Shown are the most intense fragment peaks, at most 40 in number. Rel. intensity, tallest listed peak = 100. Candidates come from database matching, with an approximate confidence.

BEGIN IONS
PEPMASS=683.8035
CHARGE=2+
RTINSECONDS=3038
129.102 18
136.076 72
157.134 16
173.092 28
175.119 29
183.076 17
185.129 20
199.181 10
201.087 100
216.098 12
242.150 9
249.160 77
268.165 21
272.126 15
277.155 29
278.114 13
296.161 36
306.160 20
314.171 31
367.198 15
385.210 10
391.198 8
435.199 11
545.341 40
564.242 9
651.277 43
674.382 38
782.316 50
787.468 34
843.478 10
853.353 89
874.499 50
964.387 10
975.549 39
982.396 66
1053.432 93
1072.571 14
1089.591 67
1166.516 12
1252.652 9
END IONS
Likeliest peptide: EAIAEAMSEEMR (0.99)
Elemental formula: C54H91N15O22S2
Calculated monoisotopic mass: 1365.5905 Da
Cleavages seen: 10 of 11
Measured neutral mass: 1365.592 Da
Peak annotations:
m/z 157.134: int. AI-CO
m/z 173.092: a2
m/z 175.119: y1
m/z 183.076: b2-H2O
m/z 185.129: int. AI
m/z 201.087: b2
m/z 272.126: int. AEA
m/z 296.161: b3-H2O
m/z 306.160: y2
m/z 314.171: b3
m/z 367.198: b4-H2O
m/z 385.210: b4
m/z 435.199: y3
m/z 564.242: y4
m/z 651.277: y5
m/z 782.316: y6
m/z 853.353: y7
m/z 964.387: y8-H2O
m/z 982.396: y8
m/z 1053.432: y9
m/z 1166.516: y10

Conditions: Origin (species): Maribacter sp. MAR_2009_72. Sample details: strain: MAR_2009_72 (DSM 29384); material: cells; medium: HaHa_100V with 0.3 g/L casamino acids; treatment: galactose; dose: 2 g/L; time: harvest at OD600 0.25. The enzyme used for digestion was trypsin. How were the spectra acquired? On Q Exactive HF, using HCD.